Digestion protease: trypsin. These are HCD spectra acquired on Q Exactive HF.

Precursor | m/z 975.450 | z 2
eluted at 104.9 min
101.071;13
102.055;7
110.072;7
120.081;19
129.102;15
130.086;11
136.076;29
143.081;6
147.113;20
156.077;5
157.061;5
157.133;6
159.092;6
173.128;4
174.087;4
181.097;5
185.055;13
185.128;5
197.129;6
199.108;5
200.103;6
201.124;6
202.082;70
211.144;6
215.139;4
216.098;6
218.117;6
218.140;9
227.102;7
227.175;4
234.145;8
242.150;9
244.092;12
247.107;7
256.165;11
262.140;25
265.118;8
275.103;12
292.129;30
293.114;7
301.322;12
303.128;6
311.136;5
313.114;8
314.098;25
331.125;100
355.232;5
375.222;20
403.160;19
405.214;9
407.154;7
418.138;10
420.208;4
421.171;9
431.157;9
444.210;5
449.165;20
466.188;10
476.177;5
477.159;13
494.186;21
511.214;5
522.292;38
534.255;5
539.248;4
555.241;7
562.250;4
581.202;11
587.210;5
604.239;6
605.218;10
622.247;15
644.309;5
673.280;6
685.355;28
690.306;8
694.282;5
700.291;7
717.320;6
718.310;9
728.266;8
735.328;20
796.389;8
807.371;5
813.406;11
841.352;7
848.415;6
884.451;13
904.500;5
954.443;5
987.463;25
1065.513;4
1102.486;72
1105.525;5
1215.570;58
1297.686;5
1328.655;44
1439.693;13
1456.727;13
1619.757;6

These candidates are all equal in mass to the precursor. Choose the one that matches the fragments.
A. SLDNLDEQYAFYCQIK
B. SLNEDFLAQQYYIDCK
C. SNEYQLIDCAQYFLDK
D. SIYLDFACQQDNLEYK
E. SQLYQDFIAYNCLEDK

The answer is C. Number of matched b and y ions: 2 for A, 3 for B, 17 for C, 2 for D and 5 for E.

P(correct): 0.99
Peak assignments: b3 331.125, y9 1102.486, b2 202.082, y10 1215.570, y11 1328.655, y4 522.292, int(YQ) 292.129, imm. Y 136.076, y5 685.355, y2 262.140, b3-NH3 314.098, y8 987.463, b4 494.186, b6 735.328, y3 375.222, y1 147.113, imm. F 120.081, int(EYQ-H2O) 403.160, y1-H2O 129.102, b5 622.247, y7 884.451, b2-NH3 185.055, imm. Q 101.071, b4-NH3 477.159, y12-NH3 1439.693, int(NE) 244.092, int(EY-H2O) 275.103, y1-NH3 130.086, y6 813.406, int(DCAQ) 418.138, b5-NH3 605.218, b6-NH3 718.310, int(EYQ) 421.171, int(QL) 242.150, int(YQL) 405.214, y6-NH3 796.389, int(EY-CO) 265.118, b3-H2O 313.114, int(NEY) 407.154, imm. E 102.055, int(EY) 293.114, int(AQ) 200.103, int(NE-CO) 216.098, a3 303.128, b5-H2O 604.239, b6-H2O 717.320, b7 848.415, b4-H2O 476.177, int(QLI) 355.232, int(YF) 311.136, int(EYQL) 534.255, int(YFLD) 539.248, a2 174.087, int(LI) 227.175